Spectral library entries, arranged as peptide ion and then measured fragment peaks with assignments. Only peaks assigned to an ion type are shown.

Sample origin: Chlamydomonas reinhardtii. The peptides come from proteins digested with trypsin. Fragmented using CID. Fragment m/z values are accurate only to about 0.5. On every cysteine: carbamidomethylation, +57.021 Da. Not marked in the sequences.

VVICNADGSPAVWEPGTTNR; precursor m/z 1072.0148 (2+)
BEGIN PEAKS
mz:645.38 height:100 ann:y6+
mz:1227.64 height:73 ann:y11+
mz:960.50 height:67 ann:y8+
mz:1498.76 height:52 ann:b14+
mz:774.45 height:46 ann:y7+
mz:1228.59 height:30 ann:y11+ isotope
mz:1499.72 height:28 ann:b14+ isotope
mz:1183.62 height:28 ann:b12+
mz:1369.70 height:27 ann:b13+
mz:916.51 height:23 ann:b9+
mz:961.43 height:18 ann:y8+ isotope
mz:1371.68 height:16 ann:y13+
mz:1059.57 height:15 ann:y9+
mz:646.37 height:15 ann:y6+ isotope
mz:1481.69 height:14 ann:b14-NH3+
mz:1370.68 height:14 ann:b13+ isotope
mz:899.43 height:14 ann:b9-NH3+
mz:1480.75 height:12 ann:b14-H2O+
mz:898.44 height:12 ann:b9-H2O+
mz:1486.73 height:12 ann:y14+
mz:1184.60 height:11 ann:b12+ isotope
mz:1165.63 height:10 ann:b12-H2O+
mz:1351.71 height:9 ann:b13-H2O+
mz:775.39 height:9 ann:y7+ isotope
mz:1314.68 height:8 ann:y12+
mz:1372.67 height:6 ann:y13+ isotope
mz:973.16 height:6 ann:y18++
mz:1487.72 height:5 ann:y14+ isotope
mz:772.44 height:5 ann:b7+
mz:1060.55 height:5 ann:y9+ isotope
mz:628.34 height:5 ann:y6-NH3+
mz:756.36 height:5 ann:y7-H2O+
mz:1557.78 height:4 ann:y15+
mz:1482.68 height:3 ann:b14-NH3+ isotope
mz:917.49 height:3 ann:b9+ isotope
mz:900.54 height:3 ann:b9-NH3+ isotope
mz:1084.58 height:3 ann:b11+
mz:1671.76 height:3 ann:y16+
mz:1315.68 height:3 ann:y12+ isotope
mz:627.36 height:3 ann:y6-H2O+
mz:942.49 height:3 ann:y8-H2O+
mz:640.40 height:2 ann:b6-NH3+
mz:1558.74 height:2 ann:y15+ isotope
mz:985.52 height:2 ann:a10+
mz:1831.80 height:2 ann:y17+
mz:657.44 height:2 ann:b6+
mz:773.37 height:2 ann:b7+ isotope
END PEAKS
Reliability: almost certain, 99%

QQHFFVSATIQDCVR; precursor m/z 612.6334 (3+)
BEGIN PEAKS
mz:677.27 height:100 ann:y5+
mz:571.45 height:66 ann:b10-H2O++
mz:549.22 height:46 ann:y4+
mz:514.92 height:41 ann:b9-H2O++
mz:523.99 height:32 ann:b9++
mz:644.49 height:29 ann:b11++
mz:580.46 height:28 ann:b10++
mz:831.61 height:27 ann:b14++
mz:678.25 height:26 ann:y5+ isotope
mz:790.35 height:22 ann:y6+
mz:891.43 height:16 ann:y7+
mz:791.36 height:11 ann:y6+ isotope
mz:434.25 height:9 ann:y3+
mz:550.26 height:8 ann:y4+ isotope
mz:892.43 height:7 ann:y7+ isotope
mz:787.30 height:7 ann:b6+
mz:1046.50 height:5 ann:b9+
END PEAKS
Reliability: almost certain, 99%

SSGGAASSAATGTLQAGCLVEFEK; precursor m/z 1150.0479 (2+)
BEGIN PEAKS
mz:1451.82 height:100 ann:y13+
mz:1552.85 height:87 ann:y14+
mz:1052.73 height:69 ann:y9+
mz:981.68 height:68 ann:y8+
mz:1623.87 height:58 ann:y15+
mz:1180.68 height:47 ann:y10+
mz:1293.78 height:45 ann:y11+
mz:1452.81 height:44 ann:y13+ isotope
mz:1553.84 height:42 ann:y14+ isotope
mz:1624.89 height:32 ann:y15+ isotope
mz:1394.79 height:30 ann:y12+
mz:1694.84 height:28 ann:y16+
mz:552.39 height:27 ann:y4+
mz:1534.86 height:26 ann:y14-H2O+
mz:1747.83 height:26 ann:b20+
mz:1163.67 height:25 ann:y10-NH3+
mz:1781.91 height:23 ann:y17+
mz:1053.71 height:21 ann:y9+ isotope
mz:1101.67 height:19 ann:b14-H2O+
mz:1318.76 height:19 ann:b16+
mz:1294.74 height:18 ann:y11+ isotope
mz:1300.74 height:18 ann:b16-H2O+
mz:982.72 height:17 ann:y8+ isotope
mz:1247.67 height:16 ann:b15+
mz:1181.67 height:16 ann:y10+ isotope
mz:1229.67 height:15 ann:b15-H2O+
mz:1748.83 height:15 ann:b20+ isotope
mz:1695.89 height:14 ann:y16+ isotope
mz:1876.93 height:14 ann:b21+
mz:1119.65 height:13 ann:b14+
mz:1729.87 height:13 ann:b20-H2O+
mz:1395.80 height:12 ann:y12+ isotope
mz:1782.88 height:11 ann:y17+ isotope
mz:1877.92 height:10 ann:b21+ isotope
mz:423.35 height:10 ann:y3+
END PEAKS
Reliability: almost certain, 99%